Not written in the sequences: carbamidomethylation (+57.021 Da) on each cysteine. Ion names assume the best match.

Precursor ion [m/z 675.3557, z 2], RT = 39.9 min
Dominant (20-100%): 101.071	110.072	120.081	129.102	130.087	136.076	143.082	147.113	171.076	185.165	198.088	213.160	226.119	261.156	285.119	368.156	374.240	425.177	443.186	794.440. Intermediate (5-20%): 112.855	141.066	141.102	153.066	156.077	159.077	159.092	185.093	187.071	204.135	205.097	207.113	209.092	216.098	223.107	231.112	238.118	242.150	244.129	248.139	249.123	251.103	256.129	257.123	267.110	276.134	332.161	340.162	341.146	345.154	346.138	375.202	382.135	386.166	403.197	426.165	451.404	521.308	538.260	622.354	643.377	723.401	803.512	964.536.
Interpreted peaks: y1 at 147.113, y2 at 261.156, y3 at 374.240, y4 at 521.308, y5 at 622.354, y6 at 723.401, y7 at 794.440, b2 at 171.076, b3 at 285.119, b4 at 386.166, b5 at 443.186, y1-H2O at 129.102, y1-NH3 at 130.087, y2-NH3 at 244.129, b2-H2O at 153.066, b3-H2O at 267.110, b4-H2O at 368.156, b5-H2O at 425.177, b5-NH3 at 426.165, b6-H2O at 538.260, a2 at 143.082, a3 at 257.123, int(TG-H2O) at 141.066, int(TG) at 159.077, int(NT-H2O) at 198.088, int(NT) at 216.098, int(TF-H2O) at 231.112, int(GIA) at 242.150, int(TF) at 249.123, int(FIN) at 375.202, immonium F at 120.081
What it could be: {"(+26)-SGNTGIATTFINK": "85%", "another sequence or form": "15%"}
Monoisotopic mass: 1348.6987 Da
Error: -1.4 ppm
Explained intensity: 66%
Cleavages seen: 11 of 12
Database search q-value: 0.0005
Source protein: Probable ATP-dependent RNA helicase DDX41 (DDX41, Q9UJV9)
Taxon: Homo sapiens
Observed mass: 1348.697 Da
Stretches of unproven order: S1-G2

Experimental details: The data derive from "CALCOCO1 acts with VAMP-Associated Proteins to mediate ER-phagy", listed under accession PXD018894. Sampled organism(s): Homo sapiens. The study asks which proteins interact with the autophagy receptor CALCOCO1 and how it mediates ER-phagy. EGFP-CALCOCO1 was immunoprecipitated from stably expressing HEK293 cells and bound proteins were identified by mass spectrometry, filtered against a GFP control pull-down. Digestion protease: trypsin. MS2 spectra: HCD, acquired on Q Exactive.